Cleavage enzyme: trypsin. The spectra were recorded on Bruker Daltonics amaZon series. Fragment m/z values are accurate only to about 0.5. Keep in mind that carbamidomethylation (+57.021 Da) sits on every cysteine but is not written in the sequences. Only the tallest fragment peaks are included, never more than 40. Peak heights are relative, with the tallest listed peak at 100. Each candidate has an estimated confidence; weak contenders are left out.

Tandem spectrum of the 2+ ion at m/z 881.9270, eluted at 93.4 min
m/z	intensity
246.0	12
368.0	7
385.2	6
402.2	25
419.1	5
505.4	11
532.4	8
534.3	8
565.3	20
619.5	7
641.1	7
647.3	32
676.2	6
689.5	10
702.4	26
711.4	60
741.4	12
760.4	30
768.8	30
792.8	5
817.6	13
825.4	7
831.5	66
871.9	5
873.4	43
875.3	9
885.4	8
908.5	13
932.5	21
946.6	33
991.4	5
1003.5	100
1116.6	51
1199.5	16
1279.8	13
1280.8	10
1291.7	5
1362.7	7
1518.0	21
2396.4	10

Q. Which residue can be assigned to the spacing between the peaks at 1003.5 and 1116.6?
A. The gap is 113.1, which matches leucine or isoleucine (L/I), residue mass 113.1.

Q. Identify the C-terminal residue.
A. Arginine (R).

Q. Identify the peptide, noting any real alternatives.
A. ILDAAYIGDEHYGVAR
Conf.: 99%
Alternatives: none

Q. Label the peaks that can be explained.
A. 1003.5 = y9, 831.5 = y7, 711.4 = y13²⁺, 1116.6 = y10, 946.6 = y8, 647.3 = b6, 760.4 = b7, 768.8 = y14²⁺, 702.4 = y6, 402.2 = y4, 932.5 = b9, 565.3 = y5, 817.6 = b8, 1279.8 = y11, 246.0 = y2, 1280.8 = y11 isotope, 825.4 = y15²⁺, 619.5 = a6, 676.2 = y12²⁺

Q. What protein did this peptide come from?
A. ATP synthase subunit beta (atpD, A0A975BXK7), residues 352 to 367.

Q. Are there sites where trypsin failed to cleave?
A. No, none.